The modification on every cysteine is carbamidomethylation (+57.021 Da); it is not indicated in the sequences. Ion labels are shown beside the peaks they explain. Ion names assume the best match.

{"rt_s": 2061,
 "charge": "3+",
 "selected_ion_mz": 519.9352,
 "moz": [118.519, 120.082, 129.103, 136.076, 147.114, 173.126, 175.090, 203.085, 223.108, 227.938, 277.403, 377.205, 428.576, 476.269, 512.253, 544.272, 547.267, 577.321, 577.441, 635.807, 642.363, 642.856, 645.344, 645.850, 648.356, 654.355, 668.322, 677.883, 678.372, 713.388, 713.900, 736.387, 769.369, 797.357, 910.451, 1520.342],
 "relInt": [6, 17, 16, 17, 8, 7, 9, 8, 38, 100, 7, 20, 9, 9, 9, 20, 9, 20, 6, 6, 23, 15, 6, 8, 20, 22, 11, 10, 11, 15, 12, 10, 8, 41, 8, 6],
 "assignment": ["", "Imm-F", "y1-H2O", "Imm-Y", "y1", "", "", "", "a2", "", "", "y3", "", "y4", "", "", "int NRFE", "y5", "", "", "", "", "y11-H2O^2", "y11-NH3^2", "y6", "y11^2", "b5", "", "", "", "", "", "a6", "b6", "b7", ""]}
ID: SYNRFEIATVTEK
Chance of being right: 0.99
Elemental formula: C69H108N18O23; Calculated monoisotopic mass: 1556.7835 Da; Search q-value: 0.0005

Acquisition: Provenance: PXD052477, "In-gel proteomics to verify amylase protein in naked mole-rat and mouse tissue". The study covers Mus musculus and Heterocephalus glaber. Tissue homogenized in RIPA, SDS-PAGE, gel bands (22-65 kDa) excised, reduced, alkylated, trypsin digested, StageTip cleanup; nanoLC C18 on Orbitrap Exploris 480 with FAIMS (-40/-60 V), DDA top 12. Experimental condition: extract: in-gel tryptic digest. Protease for the digest: trypsin. Note that the data were acquired on Orbitrap Exploris 480 with HCD fragmentation.